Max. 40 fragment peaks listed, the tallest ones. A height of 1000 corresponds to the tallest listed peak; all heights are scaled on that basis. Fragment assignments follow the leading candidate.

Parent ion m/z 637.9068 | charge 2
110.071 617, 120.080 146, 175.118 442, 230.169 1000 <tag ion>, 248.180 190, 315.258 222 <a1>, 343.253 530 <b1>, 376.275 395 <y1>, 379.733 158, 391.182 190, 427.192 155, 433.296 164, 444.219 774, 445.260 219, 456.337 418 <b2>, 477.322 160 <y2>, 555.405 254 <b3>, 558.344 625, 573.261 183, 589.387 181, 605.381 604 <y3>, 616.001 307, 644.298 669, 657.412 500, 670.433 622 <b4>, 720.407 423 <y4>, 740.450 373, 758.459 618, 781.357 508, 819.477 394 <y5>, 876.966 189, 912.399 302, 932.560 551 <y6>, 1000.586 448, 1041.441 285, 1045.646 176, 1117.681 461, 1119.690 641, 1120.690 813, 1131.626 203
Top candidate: (tmt)-LLVDQTK(tmt)
Confidence: 99%
PTMs: a TMT 6/10/11-plex tag on the N-terminus and a TMT 6/10/11-plex tag on K7
Formula: C52[13C]8H105N11[15N]2O16
Calculated monoisotopic mass: 1273.8011 Da
Matched intensity: 35%
Bond coverage: 6 of 6
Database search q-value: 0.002
Species: Chaetomium thermophilum
Neutral mass: 1273.799 Da
Peptide ends: one end was not made by the enzyme
Residues the ladder does not order: none

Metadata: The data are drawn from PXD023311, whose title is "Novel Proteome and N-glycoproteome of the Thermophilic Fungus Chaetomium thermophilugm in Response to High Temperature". The sample is from Thermochaetoides thermophila. Sample details: strain: CGMCC 3.17990; material: mycelium; medium: CCM medium; time: 3 days growth; temperature: 30, 50 and 55 °C mixed in one TMT set; fraction: 10. enzyme=trypsin. Fragmentation was carried out by HCD, with Q Exactive Plus as the instrument.